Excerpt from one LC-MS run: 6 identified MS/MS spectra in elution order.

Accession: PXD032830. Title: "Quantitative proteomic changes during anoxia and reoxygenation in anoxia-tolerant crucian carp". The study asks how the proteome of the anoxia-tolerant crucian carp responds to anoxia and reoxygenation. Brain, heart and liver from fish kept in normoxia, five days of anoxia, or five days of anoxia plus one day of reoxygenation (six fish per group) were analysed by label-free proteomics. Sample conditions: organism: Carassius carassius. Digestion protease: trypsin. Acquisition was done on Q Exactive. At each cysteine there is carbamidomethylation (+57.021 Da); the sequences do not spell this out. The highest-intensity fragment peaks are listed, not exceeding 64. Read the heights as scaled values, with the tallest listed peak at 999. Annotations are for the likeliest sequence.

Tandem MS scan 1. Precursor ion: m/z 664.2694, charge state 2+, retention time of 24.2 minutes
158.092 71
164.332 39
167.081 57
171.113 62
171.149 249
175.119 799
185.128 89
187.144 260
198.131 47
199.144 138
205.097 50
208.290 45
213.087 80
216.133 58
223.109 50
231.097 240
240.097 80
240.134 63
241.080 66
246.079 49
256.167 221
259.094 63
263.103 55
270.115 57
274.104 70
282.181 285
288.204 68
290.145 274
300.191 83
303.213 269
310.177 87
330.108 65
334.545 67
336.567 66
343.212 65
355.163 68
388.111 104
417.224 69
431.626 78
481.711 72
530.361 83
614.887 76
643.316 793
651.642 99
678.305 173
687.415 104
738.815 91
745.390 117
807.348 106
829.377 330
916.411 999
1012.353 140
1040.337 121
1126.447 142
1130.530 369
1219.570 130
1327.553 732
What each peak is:
- 175.12: y1
- 290.15: y2
- 678.31: y6
- 807.35: y7
- 259.09: b2
- 158.09: y1-NH3
- 241.08: b2-H2O
- 231.10: a2
Top candidate: EEFDETTADDR (99%)

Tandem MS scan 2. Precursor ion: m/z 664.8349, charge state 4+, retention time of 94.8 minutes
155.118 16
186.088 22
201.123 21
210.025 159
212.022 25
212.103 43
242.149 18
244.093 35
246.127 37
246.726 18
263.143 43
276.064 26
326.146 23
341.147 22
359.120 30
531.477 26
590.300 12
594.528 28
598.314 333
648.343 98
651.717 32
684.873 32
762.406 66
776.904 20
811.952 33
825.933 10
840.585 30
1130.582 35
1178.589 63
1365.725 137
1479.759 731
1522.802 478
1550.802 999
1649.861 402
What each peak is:
- 263.14: y2
- 598.31: b11++
- 1365.73: b13
- 1479.76: b14
- 1550.80: b15
- 1649.86: b16
- 1178.59: b11-NH3
- 1522.80: a15
- 186.09: internal-AN
- 244.09: internal-DGA
- 276.06: internal-DC
- 359.12: internal-DGAD
Top candidate: KPRPTRAEGSDVANAVLDGADCIML (90%)

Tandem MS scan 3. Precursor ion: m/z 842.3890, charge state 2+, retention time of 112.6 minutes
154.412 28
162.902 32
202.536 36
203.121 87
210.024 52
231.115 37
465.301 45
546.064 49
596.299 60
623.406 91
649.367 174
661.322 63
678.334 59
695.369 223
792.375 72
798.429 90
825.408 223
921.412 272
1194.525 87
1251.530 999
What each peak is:
- 661.32: b5
- 792.38: b6
- 921.41: b7
- 1194.53: b10
- 1251.53: b11
- 203.12: internal-MV-CO
- 231.12: internal-MV
Top candidate: RFDEIMEASDGIMVA (85%)

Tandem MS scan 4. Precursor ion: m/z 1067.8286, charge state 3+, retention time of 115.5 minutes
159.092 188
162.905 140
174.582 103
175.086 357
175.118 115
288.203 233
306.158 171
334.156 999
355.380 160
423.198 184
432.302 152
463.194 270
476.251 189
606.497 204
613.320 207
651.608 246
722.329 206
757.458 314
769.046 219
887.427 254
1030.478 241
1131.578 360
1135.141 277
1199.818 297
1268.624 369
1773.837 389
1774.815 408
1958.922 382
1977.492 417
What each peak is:
- 288.20: y2
- 757.46: y6
- 1131.58: y10
- 1268.62: y11
- 1773.84: y16
- 887.43: y16++
- 334.16: b2
- 463.19: b3
- 306.16: a2
- 423.20: internal-HGID
- 159.09: immonium W
Top candidate: FWEVISDEHGIDPTGSYHGDSDLQLDRI (90%)

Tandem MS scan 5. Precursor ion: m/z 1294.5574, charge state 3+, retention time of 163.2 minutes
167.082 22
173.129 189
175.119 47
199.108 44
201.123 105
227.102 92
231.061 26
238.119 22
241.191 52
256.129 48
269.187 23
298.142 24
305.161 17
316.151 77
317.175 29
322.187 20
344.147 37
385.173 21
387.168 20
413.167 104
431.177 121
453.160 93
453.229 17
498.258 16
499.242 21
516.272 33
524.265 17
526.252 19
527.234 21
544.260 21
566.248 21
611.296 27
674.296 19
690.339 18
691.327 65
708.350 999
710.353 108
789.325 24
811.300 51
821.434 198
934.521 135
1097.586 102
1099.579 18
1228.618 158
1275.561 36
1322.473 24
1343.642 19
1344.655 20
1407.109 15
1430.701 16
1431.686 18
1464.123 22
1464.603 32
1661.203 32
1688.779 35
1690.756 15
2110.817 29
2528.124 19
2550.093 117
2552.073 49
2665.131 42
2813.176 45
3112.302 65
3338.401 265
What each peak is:
- 175.12: y1
- 322.19: y2
- 453.23: y3
- 524.27: y4
- 611.30: y5
- 708.35: y6
- 821.43: y7
- 934.52: y8
- 1097.59: y9
- 1228.62: y10
- 1343.64: y11
- 1688.78: y15
- 2550.09: y23
- 1275.56: y23++
- 2665.13: y24
- 3112.30: y27
- 3338.40: y29
- 201.12: b2
- 316.15: b3
- 431.18: b4
- 544.26: b5
- 305.16: y2-NH3
- 690.34: y6-H2O
- 691.33: y6-NH3
- 1661.20: y29-NH3++
- 298.14: b3-H2O
- 413.17: b4-H2O
- 526.25: b5-H2O
- 173.13: a2
- 199.11: internal-PE-CO
- 227.10: internal-PE
- 231.06: internal-DD
- 238.12: internal-PSA-H2O
- 256.13: internal-PSA
- 344.15: internal-IDD
- 387.17: internal-PSAM
- 674.30: internal-PEWNF
- 789.33: internal-PEWNFD
- 1344.66: y11 isotope
Top candidate: SIDDLPEWNFDGSSTYQSEGSNSDMYLIPSAMFR + a sodium ion in place of a proton (+21.982 Da) (site open) (90%)

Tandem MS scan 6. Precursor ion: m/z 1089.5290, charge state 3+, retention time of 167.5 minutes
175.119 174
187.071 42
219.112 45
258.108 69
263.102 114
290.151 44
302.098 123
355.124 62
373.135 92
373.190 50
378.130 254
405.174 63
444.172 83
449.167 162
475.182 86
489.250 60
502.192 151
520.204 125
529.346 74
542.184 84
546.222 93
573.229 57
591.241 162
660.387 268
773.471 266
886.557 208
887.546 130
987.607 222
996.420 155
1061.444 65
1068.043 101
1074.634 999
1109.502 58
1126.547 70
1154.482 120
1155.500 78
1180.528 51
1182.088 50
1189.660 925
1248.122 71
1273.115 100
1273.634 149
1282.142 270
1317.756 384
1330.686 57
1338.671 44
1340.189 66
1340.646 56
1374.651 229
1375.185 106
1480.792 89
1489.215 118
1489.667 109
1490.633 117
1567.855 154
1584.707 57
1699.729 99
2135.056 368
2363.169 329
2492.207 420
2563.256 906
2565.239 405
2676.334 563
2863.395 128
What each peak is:
- 175.12: y1
- 529.35: y4
- 660.39: y5
- 773.47: y6
- 886.56: y7
- 987.61: y8
- 1074.63: y9
- 1189.66: y10
- 1317.76: y11
- 1567.86: y13
- 2135.06: y18
- 1068.04: y18++
- 2363.17: y20
- 1182.09: y20++
- 2492.21: y21
- 2563.26: y22
- 1282.14: y22++
- 2676.33: y23
- 1338.67: y23++
- 1489.22: y26++
- 290.15: b3
- 405.17: b4
- 520.20: b5
- 591.24: b6
- 1584.71: b15
- 1699.73: b16
- 1273.12: y22-H2O++
- 1273.63: y22-NH3++
- 502.19: b5-H2O
- 573.23: b6-H2O
- 187.07: internal-DA
- 219.11: internal-AF
- 263.10: internal-FD
- 302.10: internal-DDA
- 373.19: internal-IMQ
- 378.13: internal-FDD
- 449.17: internal-AFDD
Top candidate: AAFDDAIAELDTLSEDSYKDSTLIMQLLR plus a sodium ion in place of a proton (+21.982 Da), site not determined (90%)